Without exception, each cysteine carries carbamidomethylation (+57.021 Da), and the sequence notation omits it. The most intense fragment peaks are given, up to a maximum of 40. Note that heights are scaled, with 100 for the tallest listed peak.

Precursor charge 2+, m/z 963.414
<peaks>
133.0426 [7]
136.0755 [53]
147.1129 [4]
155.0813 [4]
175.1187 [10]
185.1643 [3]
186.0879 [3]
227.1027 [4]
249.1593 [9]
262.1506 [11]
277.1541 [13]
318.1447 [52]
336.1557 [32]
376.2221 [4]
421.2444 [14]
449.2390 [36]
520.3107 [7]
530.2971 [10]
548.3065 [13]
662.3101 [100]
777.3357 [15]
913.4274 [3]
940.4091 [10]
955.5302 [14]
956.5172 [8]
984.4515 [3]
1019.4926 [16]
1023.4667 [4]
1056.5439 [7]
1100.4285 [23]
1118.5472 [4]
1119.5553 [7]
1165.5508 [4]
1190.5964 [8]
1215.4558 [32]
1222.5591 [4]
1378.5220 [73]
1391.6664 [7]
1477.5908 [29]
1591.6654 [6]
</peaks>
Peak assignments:
mz,ion
662.31,y6
1378.52,y11
136.08,immonium Y
318.14,b3-H2O
449.24,b4
1215.46,y10
336.16,b3
1477.59,y12
1100.43,y9
777.34,y7
421.24,a4
548.31,b5
277.15,int(YL)
262.15,y2
175.12,y1
530.30,b5-H2O
249.16,int(YL-CO)
133.04,immonium C(cam)
520.31,a5
155.08,b2-H2O
376.22,int(YLV)
Proposed peptides:
- ATYLVYDCYDPSSESR | 0.99
Modifications: only the fixed ones
Chemical formula: C83H120N20O31S
Monoisotopic mass: 1924.8149 Da
Explained intensity: 82%
Cleavages seen: 9 of 15
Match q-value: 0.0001
Source protein: Uncharacterized protein (GL50803_003951, A8BAV5)
Protein's organism: Giardia intestinalis

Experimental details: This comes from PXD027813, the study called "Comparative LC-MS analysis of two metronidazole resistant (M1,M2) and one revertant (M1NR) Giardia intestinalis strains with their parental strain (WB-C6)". Taxonomy: Giardia lamblia ATCC 50803. Conditions of this sample: material: trophozoite cells; medium: TYI-S-33; strain: WB-C6; genotype: parental, metronidazole sensitive. enzyme=trypsin. Spectra were acquired by HCD fragmentation; the instrument was Q Exactive Plus.